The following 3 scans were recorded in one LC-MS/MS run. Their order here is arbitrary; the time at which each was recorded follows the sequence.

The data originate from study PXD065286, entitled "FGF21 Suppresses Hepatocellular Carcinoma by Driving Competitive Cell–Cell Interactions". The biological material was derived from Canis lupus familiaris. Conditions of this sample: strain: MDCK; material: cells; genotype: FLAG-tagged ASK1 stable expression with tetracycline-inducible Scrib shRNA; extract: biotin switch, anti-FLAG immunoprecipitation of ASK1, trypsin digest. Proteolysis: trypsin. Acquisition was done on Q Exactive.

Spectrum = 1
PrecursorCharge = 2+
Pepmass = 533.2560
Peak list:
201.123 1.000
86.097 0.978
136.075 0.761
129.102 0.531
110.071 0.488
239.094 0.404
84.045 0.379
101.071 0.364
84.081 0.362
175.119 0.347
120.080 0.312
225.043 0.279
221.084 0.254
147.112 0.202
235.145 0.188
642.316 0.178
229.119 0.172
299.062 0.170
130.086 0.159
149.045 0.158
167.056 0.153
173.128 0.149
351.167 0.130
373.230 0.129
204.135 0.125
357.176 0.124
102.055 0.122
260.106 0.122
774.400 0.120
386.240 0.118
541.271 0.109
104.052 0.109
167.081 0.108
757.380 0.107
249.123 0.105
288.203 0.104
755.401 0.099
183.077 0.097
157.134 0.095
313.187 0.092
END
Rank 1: DIQMQVM(+15.99)GK (90%); or DIQM(+15.99)QVMGK (10%)
The fragments leave the site open.
Fragment ions, assuming the first: 84.045 (immonium Q-17), 84.081 (immonium K-17), 86.097 (immonium L/I), 101.071 (immonium Q), 104.052 (immonium M), 129.102 (y1-18), 130.086 (y1-17), 147.112 (y1), 201.123 (a2), 204.135 (y2), 229.119 (b2), 351.167 (y3), 357.176 (b3), 386.240 (y4-64)
RT: 18.7 min

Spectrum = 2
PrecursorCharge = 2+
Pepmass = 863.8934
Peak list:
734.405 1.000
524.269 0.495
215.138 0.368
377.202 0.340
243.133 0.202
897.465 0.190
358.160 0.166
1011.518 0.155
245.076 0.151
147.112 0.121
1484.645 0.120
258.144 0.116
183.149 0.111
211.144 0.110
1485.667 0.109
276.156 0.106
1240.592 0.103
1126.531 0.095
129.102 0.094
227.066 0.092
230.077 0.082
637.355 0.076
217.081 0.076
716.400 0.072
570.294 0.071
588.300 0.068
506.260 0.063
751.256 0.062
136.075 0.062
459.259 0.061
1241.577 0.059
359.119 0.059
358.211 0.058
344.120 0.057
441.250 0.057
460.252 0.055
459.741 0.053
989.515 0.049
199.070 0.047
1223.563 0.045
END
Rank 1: IEDENDNYPIFTEK (99%)
Fragment ions: 129.102 (y1-18), 136.075 (immonium Y), 147.112 (y1), 183.149 (internal-PI-28), 211.144 (internal-PI), 215.138 (a2), 217.081 (internal-ED-28), 227.066 (internal-ED-18), 230.077 (internal-ND), 243.133 (b2), 245.076 (internal-ED), 258.144 (y2-18), 276.156 (y2), 344.120 (internal-NDN), 358.160 (b3), 358.211 (internal-PIF), 359.119 (internal-DEN), 377.202 (y3), 459.259 (internal-PIFT), 506.260 (y8(2+)), 524.269 (y4), 588.300 (internal-PIFTE), 637.355 (y5), 716.400 (y6-18), 734.405 (y6), 897.465 (y7), 1011.518 (y8), 1126.531 (y9), 1223.563 (y10-17), 1240.592 (y10), 1484.645 (y12)
RT: 40.1 min

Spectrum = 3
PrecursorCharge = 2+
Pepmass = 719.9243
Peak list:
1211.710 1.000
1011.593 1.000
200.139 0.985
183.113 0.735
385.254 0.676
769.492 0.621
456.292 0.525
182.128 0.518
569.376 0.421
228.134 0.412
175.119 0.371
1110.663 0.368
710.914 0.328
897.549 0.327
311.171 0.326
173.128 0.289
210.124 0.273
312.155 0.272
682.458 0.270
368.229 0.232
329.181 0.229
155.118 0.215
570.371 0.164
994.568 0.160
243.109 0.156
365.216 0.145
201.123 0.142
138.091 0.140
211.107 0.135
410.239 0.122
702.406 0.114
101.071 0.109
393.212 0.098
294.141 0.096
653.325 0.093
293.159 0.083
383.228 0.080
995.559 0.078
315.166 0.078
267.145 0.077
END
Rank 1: QVTVNQSLLAPLR (99%)
Fragment ions: 101.071 (a1), 173.128 (internal-VT-28), 175.119 (y1), 183.113 (internal-VT-18), 200.139 (a2), 201.123 (internal-VT), 210.124 (b2-18), 211.107 (b2-17), 228.134 (b2), 243.109 (internal-NQ), 311.171 (b3-18), 312.155 (b3-17), 315.166 (internal-TVN), 329.181 (b3), 368.229 (y3-17), 385.254 (y3), 410.239 (b4-18), 456.292 (y4), 569.376 (y5), 653.325 (b6-17), 682.458 (y6), 710.914 (p-18(2+)), 769.492 (y7), 897.549 (y8), 994.568 (y9-17), 1011.593 (y9), 1110.663 (y10), 1211.710 (y11)
RT: 48.5 min